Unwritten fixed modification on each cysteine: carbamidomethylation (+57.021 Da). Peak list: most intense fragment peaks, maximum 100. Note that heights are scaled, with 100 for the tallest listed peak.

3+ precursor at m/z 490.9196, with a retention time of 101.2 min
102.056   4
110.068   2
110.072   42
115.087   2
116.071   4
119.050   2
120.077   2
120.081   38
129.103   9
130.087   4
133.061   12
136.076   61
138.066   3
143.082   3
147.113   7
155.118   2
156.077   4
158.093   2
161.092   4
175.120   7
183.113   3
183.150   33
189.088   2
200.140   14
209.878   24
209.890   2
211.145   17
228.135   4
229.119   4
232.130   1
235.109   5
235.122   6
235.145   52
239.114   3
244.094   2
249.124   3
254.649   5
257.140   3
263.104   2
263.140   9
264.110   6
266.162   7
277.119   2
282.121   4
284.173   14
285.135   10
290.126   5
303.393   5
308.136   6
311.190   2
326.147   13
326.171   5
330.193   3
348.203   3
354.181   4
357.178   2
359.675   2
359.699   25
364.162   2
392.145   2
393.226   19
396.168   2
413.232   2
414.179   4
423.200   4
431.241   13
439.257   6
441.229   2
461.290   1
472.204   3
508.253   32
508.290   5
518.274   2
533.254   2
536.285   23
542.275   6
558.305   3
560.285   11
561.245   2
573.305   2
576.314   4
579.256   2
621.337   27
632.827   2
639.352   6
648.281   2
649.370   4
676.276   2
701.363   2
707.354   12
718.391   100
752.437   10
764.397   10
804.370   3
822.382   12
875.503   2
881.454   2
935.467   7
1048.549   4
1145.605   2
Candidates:
1) STHPLLDFEFHK [99%]
PTMs: none | Chemical formula: C69H99N17O19 | Theoretical neutral mass: 1469.7303 Da | Precursor mass error: +4.5 ppm | Share of listed intensity explained: 34% | Neutral mass: 1469.737 Da | Order not shown by the fragments: S1-T2
Peak assignments: y1 = 147.113, y2 = 284.173, y3 = 431.241, y4 = 560.285, y5 = 707.354, y5^2 = 354.181, y6 = 822.382, y7 = 935.467, y8 = 1048.549, y9 = 1145.605, y9^2 = 573.305, b2 = 189.088, b3 = 326.147, b4 = 423.200, b5 = 536.285, b6 = 649.370, b7 = 764.397, y1-H2O = 129.103, y1-NH3 = 130.087, y2-H2O = 266.162, y3-H2O = 413.232, y4-H2O = 542.275, y6-H2O = 804.370, y10-H2O^2 = 632.827, b3-H2O = 308.136, b5-H2O = 518.274, a2 = 161.092, a5 = 508.290, internal-HPL = 348.203, internal-DFE = 392.145, internal-EFH-H2O = 396.168, internal-EFH = 414.179, internal-PLLD = 439.257, internal-HPLL = 461.290, internal-FEFH = 561.245, E immonium = 102.056, H immonium = 110.072, F immonium = 120.081

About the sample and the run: The origin of the sample is Drosophila melanogaster. For digestion, trypsin was used. The fragments were produced by HCD.